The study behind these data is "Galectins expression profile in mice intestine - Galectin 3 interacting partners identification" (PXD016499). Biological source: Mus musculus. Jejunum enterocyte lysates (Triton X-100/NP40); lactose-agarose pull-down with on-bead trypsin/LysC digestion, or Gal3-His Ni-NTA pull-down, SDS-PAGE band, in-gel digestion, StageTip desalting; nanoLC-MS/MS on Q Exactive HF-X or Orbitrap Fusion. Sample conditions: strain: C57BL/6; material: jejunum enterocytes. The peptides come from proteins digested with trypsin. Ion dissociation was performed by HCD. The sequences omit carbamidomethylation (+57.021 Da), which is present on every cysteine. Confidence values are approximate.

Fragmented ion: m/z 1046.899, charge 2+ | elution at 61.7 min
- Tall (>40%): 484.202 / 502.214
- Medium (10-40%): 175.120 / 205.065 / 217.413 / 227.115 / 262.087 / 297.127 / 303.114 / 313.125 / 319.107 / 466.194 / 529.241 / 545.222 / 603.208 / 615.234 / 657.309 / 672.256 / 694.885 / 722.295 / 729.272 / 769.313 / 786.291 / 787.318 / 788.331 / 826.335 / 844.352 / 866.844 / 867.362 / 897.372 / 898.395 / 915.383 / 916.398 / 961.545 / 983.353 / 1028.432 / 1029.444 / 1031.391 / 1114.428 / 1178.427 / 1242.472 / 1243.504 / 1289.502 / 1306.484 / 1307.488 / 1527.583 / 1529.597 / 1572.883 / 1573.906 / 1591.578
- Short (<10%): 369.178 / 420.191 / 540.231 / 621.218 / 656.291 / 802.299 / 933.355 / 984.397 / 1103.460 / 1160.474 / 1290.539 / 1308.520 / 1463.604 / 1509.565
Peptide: EEKDPGMGAMGGM[Oxidation]GGGM[Oxidation]GGGMF
Match probability: 65%
Alternatives: EEKDPGMGAMGGM[Oxidation]GGGMGGGM[Oxidation]F 30%
Localization is not certain.
Protein match: 60 kDa heat shock protein, mitochondrial (Hspd1, P63038)
Fragment assignments (top candidate): {"y2": 297.127, "y6": 615.234, "y7": 672.256, "y8": 729.272, "y9": 786.291, "y13": 1178.427, "y15": 1306.484, "y18": 1591.578, "b4": 502.214, "b6": 656.291, "b7": 787.318, "b8": 844.352, "b9": 915.383, "b11": 1103.460, "b12": 1160.474, "b13": 1307.488, "y9-64": 722.295, "y15-64": 1242.472, "y18-64": 1527.583, "b3-18": 369.178, "b4-18": 484.202, "b7-18": 769.313, "b8-18": 826.335, "b9-18": 897.372, "b10-18": 1028.432, "b13-64": 1243.504, "b13-18": 1289.502, "int(GM[Oxidation])": 205.065, "int(GGM[Oxidation])": 262.087, "int(GGGM)": 303.114, "int(GGM[Oxidation]G)": 319.107, "int(PGMGAM)": 545.222}